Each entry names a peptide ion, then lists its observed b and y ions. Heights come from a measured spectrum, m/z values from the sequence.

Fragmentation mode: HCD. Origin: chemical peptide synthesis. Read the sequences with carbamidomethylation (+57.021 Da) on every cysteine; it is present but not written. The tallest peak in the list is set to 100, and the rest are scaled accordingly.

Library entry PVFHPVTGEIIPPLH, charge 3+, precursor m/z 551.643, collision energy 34
[156.077, 30] = y1,[197.128, 6] = b2,[232.137, 12] = y4^2,[269.161, 5] = y2,[289.658, 2] = b5^2,[339.192, 2] = b6^2
[344.197, 4] = b3,[366.214, 20] = y3,[389.716, 1] = b7^2,[418.227, 3] = b8^2,[463.266, 100] = y4,[481.256, 19] = b4
[482.748, 12] = b9^2,[539.290, 2] = b10^2,[576.350, 7] = y5,[578.309, 2] = b5,[677.377, 6] = b6,[778.425, 2] = b7
[835.446, 4] = b8,[964.489, 34] = b9,[976.546, 1] = y9,[1077.573, 16] = b10,[1190.657, 2] = b11

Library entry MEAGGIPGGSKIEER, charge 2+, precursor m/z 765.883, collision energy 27
[175.119, 2] = y1,[261.090, 6] = b2,[304.162, 4] = y2,[332.127, 4] = b3,[446.170, 9] = b5,[486.759, 17] = y9^2
[543.301, 2] = y10^2,[546.288, 1] = y4,[559.254, 15] = b6,[600.323, 3] = y12^2,[635.841, 14] = y13^2,[700.362, 2] = y14^2
[875.458, 4] = y8,[972.511, 100] = y9,[1085.595, 2] = y10,[1142.616, 2] = y11,[1199.638, 3] = y12,[1227.604, 2] = b13
[1270.675, 3] = y13

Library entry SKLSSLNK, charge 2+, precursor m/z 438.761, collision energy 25
[147.113, 6] = y1,[216.134, 37] = b2,[261.156, 8] = y2,[329.218, 12] = b3,[374.240, 2] = y3,[395.245, 12] = y7^2
[416.250, 3] = b4,[461.272, 6] = y4,[548.304, 41] = y5,[616.366, 3] = b6,[661.388, 100] = y6,[730.409, 3] = b7